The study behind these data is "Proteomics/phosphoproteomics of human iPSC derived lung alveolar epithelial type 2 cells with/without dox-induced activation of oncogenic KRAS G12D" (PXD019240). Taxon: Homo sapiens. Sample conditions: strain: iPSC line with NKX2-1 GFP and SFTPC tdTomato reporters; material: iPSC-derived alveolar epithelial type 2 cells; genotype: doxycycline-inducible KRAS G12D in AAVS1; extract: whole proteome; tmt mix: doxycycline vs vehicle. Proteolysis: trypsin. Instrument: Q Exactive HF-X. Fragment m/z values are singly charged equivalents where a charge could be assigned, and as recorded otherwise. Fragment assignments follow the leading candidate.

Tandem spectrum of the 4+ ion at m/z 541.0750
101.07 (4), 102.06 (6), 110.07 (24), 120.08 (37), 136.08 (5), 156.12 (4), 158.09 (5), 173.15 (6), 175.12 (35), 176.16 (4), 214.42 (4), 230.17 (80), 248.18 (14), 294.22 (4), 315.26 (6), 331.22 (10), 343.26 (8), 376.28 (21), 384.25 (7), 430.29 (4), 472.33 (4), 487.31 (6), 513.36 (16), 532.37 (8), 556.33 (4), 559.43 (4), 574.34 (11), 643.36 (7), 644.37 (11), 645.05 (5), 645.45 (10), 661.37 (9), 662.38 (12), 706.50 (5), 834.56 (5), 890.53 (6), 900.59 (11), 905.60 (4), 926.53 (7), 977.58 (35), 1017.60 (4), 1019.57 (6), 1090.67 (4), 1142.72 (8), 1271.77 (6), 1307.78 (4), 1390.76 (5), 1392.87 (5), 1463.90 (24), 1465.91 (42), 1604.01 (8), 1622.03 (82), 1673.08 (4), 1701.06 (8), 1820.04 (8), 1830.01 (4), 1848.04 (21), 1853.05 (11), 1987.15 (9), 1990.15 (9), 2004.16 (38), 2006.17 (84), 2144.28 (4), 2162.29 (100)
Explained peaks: whole tag (230.17) | y1 (175.12) | b4 (900.59) | b6 (1142.72) | b1 (343.26) | a1 (315.26) | y6 (890.53) | imm. E (102.06) | b7 (1271.77) | y7 (1019.57) | y1-NH3 (158.09)
Call: [+229.1629]-LAK[+229.1629]ELEEAK[+229.1629]ASER
Estimated probability: 0.90
Formula: C86[13C]12H168N21[15N]3O29; Monoisotopic mass: 2160.2723 Da; Backbone bonds with an ion: 5 of 12; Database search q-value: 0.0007; From protein: Centrosomal protein CCDC61 (CCDC61, Q9Y6R9); Residues: 251-263